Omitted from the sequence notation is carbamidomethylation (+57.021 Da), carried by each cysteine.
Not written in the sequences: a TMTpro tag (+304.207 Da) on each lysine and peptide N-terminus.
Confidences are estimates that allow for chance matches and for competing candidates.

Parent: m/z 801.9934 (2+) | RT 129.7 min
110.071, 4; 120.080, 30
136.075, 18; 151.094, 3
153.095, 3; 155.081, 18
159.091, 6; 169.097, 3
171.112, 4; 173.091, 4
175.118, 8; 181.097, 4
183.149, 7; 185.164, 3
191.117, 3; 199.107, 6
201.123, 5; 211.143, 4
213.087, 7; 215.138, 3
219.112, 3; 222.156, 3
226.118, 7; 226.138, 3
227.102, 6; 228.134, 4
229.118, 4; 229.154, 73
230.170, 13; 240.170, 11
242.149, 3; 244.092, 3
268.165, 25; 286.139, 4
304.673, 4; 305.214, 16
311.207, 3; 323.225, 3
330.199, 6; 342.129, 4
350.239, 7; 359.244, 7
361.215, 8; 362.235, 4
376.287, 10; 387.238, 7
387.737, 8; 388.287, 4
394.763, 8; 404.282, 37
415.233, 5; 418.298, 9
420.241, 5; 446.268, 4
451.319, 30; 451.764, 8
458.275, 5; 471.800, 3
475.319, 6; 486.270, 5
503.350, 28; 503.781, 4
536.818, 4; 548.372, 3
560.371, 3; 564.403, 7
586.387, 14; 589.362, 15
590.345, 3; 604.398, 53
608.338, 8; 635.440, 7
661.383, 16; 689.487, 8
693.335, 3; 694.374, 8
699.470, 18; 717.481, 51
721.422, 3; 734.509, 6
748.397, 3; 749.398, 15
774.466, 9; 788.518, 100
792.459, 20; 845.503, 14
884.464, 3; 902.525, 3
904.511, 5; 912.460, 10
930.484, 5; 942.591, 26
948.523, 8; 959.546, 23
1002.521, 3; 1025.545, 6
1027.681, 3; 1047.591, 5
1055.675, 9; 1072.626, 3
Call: VVTIAPGLFATPL
Match confidence: near certain, 99%
Next best: nothing close
Modified residues: only the fixed ones; Calculated mass: 1601.9717 Da; Error: +0.3 ppm; Matched intensity: 55%; Bonds covered: 9 of 12; Protein: 3-hydroxyacyl-CoA dehydrogenase type-2 (Hsd17b10, O08756); Protein's organism: Mus musculus; Specificity: one end was not made by the enzyme; Order not shown by the fragments: P6-G7, F9-A10, P12-L13
Matched peaks: immonium F (120.08) | int. PG (155.08) | int. AP (169.10) | int. GL (171.11) | int. AT (173.09) | int. TP-18 (181.10) | int. FA-28 (191.12) | int. TP (199.11) | int. VT (201.12) | y2-18 (211.14) | int. TI (215.14) | int. FA (219.11) | int. APG (226.12) | y2 (229.15) | int. PGL (268.17) | intact tag (305.21) | y3 (330.20) | a1 (376.29) | b1 (404.28) | int. PGLF (415.23) | int. PGLFA (486.27) | b2 (503.35) | b3-18 (586.39) | b3 (604.40) | a4 (689.49) | b4-18 (699.47) | b4 (717.48) | b5 (788.52) | b7 (942.59) | a8 (1027.68) | b8 (1055.68)

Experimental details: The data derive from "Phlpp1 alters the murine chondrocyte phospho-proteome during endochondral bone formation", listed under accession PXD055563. Origin (species): Mus musculus. Experimental condition: material: chondrocytes; extract: total protein (unenriched); fraction: 10. Proteolysis was carried out with trypsin. Acquisition instrument: Orbitrap Fusion Lumos.